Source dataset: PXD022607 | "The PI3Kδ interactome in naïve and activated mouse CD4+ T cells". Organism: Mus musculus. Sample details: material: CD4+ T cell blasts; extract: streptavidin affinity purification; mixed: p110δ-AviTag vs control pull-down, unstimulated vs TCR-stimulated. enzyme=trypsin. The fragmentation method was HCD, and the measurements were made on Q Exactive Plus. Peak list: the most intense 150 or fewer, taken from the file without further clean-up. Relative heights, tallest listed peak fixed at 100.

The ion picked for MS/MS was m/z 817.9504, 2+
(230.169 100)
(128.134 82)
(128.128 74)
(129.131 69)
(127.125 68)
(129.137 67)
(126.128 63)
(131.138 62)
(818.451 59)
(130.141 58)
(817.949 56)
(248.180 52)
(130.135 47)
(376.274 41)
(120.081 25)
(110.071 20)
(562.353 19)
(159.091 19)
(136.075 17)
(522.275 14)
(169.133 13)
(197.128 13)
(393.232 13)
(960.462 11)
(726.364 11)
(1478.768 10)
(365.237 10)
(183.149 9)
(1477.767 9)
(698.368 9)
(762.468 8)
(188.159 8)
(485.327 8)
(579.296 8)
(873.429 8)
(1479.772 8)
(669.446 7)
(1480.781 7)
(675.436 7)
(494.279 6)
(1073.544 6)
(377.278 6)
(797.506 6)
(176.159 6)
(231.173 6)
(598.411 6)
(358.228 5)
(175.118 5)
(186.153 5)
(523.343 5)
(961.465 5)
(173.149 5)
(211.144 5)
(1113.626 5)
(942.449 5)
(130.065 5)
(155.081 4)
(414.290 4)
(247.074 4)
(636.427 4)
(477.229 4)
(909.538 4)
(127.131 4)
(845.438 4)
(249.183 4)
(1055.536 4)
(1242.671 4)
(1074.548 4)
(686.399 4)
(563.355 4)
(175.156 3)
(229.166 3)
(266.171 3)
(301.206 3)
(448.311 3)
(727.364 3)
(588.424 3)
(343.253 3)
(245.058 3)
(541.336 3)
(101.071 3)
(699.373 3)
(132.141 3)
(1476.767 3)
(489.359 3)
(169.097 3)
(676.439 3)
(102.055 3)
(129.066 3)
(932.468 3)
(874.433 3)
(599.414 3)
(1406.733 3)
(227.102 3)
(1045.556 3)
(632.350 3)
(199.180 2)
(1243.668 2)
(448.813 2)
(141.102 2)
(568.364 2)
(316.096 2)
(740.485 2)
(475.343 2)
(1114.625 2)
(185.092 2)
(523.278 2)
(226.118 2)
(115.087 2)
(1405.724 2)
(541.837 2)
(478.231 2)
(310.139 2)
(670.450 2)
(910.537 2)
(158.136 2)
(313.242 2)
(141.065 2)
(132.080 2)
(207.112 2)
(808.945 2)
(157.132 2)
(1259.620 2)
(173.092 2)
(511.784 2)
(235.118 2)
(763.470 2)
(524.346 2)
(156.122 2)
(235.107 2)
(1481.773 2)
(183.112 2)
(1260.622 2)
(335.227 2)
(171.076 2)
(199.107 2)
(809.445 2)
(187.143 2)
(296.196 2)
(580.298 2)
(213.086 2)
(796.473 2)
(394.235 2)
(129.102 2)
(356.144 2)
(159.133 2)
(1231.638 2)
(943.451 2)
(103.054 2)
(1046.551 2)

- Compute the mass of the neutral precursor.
  That works out to 1633.886 Da: (m/z − 1.00728) × 2.

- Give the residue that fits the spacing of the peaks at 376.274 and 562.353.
  Difference 186.079, in line with tryptophan (W) (residue mass 186.079).

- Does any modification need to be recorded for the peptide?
  Yes, list a TMT 6/10/11-plex tag on the N-terminus and a TMT 6/10/11-plex tag on K9.

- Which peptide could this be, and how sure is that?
    [TMT6plex]-YEGFFSLWK[TMT6plex] (confidence 99%)

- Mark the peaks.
  - y1, 376.274
- y2, 562.353
- y3, 675.436
- y4, 762.468
- y5, 909.538
- y7, 1113.626
- y8, 1242.671
- b1, 393.232
- b2, 522.275
- b3, 579.296
- b4, 726.364
- b5, 873.429
- b6, 960.462
- b7, 1073.544
- b8, 1259.620
- b6-H2O, 942.449
- b7-H2O, 1055.536
- a1, 365.237
- a2, 494.279
- a4, 698.368
- a5, 845.438
- a6, 932.468
- a7, 1045.556
- a8, 1231.638
- parent-H2O++, 808.945
- parent++, 817.949
- imm E, 102.055
- imm F, 120.081
- imm Y, 136.075
- imm W, 159.091
- tag ion, 230.169
- tag reporter, 126.128
- tag reporter, 127.125
- tag reporter, 127.131
- tag reporter, 128.128
- tag reporter, 128.134
- tag reporter, 129.131
- tag reporter, 129.137
- tag reporter, 130.135
- tag reporter, 130.141
- tag reporter, 131.138
- tag reporter 13C, 132.141
- tag ion 13C, 231.173
- y1 13C, 377.278
- b1 13C, 394.235
- b2 13C, 523.278
- y2 13C, 563.355
- b3 13C, 580.298
- y3 13C, 676.439
- a4 13C, 699.373
- b4 13C, 727.364
- y4 13C, 763.470
- parent-H2O++ 13C, 809.445
- parent++ 13C, 818.451
- b5 13C, 874.433
- y5 13C, 910.537
- b6-H2O 13C, 943.451
- b6 13C, 961.465
- a7 13C, 1046.551
- b7 13C, 1074.548
- y7 13C, 1114.625
- y8 13C, 1243.668
- b8 13C, 1260.622

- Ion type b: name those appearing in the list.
  b1, b2, b3, b4, b5, b6, b7 and b8.